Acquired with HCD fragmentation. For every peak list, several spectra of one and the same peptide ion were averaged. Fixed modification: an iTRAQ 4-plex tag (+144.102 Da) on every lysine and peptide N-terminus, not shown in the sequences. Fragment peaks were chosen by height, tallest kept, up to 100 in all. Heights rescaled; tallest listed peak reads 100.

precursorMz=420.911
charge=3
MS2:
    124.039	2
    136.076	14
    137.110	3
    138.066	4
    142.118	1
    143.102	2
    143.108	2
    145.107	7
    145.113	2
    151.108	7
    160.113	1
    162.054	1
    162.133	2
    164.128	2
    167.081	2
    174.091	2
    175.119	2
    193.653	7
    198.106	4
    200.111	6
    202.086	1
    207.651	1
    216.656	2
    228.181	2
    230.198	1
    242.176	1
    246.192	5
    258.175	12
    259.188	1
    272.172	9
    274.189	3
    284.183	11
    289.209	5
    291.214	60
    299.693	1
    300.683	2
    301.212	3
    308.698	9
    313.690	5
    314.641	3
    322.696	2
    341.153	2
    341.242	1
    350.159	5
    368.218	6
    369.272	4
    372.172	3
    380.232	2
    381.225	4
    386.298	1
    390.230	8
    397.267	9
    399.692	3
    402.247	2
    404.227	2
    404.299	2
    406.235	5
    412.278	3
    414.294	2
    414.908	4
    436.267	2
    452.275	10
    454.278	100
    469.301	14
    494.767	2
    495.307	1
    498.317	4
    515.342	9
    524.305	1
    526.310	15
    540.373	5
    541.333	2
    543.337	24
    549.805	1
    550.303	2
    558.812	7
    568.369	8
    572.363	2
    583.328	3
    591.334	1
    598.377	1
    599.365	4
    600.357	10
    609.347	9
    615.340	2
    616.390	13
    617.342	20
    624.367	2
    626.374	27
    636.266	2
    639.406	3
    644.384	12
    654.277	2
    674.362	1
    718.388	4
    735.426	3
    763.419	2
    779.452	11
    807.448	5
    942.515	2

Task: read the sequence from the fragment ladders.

The precursor, m/z 420.911 with charge state 3+, has neutral mass 1259.711 Da.

y-ion series, C-terminus onward, starting at 19.018 (water plus a proton):
y1 291.214: +272.196 = K(+144.10)
y2 454.278: +163.064 = Y
y3 617.342: +163.064 = Y
y4 718.388: +101.046 = T
MH+ - last y ion: 542.33 = a gap, left open

b series, N-terminal end first, starting from the mass of a proton (1.007):
b1 301.212: +300.205 = R with the terminal +144.10
b2 414.294: +113.082 = L/I
b3 543.337: +129.043 = E
b4 644.384: +101.047 = T
b5 807.448: +163.064 = Y
The last b ion falls 435.26 short of MH+ minus water, which corresponds to a gap that may be K(+144.10) + Y (this step gives no order)

Peptide: RLETYYK | calculated mass: 1259.712 Da. The masses do not tell L from I, so that choice is not read from the ladders.

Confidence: secure
Assigned peaks: 136.076: Y immonium, 145.107: intact tag, 151.108: b1++, 207.651: b2++, 272.172: b3++, 274.189: y1-NH3, 291.214: y1, 301.212: b1, 313.690: b4-H2O++, 322.696: b4++, 386.298: a2, 397.267: b2-NH3, 404.227: b5++, 414.294: b2, 414.908: p-H2O+++, 436.267: y2-H2O, 454.278: y2, 515.342: a3, 526.310: b3-NH3, 543.337: b3, 616.390: a4, 617.342: y3, 626.374: b4-H2O, 644.384: b4, 718.388: y4, 779.452: a5, 807.448: b5